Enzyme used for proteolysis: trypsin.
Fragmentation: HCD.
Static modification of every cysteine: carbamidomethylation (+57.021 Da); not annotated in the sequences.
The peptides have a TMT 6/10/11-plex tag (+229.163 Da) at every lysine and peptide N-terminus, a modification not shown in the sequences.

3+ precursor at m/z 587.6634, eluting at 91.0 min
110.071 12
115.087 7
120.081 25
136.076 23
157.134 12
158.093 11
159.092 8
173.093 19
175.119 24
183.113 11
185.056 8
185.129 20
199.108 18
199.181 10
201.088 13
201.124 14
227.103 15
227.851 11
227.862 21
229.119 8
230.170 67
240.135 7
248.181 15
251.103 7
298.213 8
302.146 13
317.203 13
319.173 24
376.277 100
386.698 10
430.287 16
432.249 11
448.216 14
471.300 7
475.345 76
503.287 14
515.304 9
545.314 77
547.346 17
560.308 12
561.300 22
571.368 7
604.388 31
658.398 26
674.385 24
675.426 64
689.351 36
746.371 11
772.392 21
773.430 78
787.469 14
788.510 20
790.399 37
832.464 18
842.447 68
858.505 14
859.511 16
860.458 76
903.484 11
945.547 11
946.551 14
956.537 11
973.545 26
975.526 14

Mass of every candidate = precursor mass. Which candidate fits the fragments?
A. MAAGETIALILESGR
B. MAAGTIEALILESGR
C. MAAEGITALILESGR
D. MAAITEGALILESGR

MAAGETIALILESGR (A). Matched b and y fragment ions: 13 for A, 11 for B, 11 for C and 10 for D.

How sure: 99%
Assignments: 230.170 -> whole tag, 790.399 -> b6, 689.351 -> b5, 319.173 -> y3, 674.385 -> y6, 175.119 -> y1, 561.300 -> y5, 772.392 -> b6-H2O, 448.216 -> y4, 858.505 -> y8, 787.469 -> y7, 503.287 -> b3, 302.146 -> y3-NH3, 560.308 -> b4, 158.093 -> y1-NH3, 432.249 -> b2, 903.484 -> b7, 298.213 -> internal IAL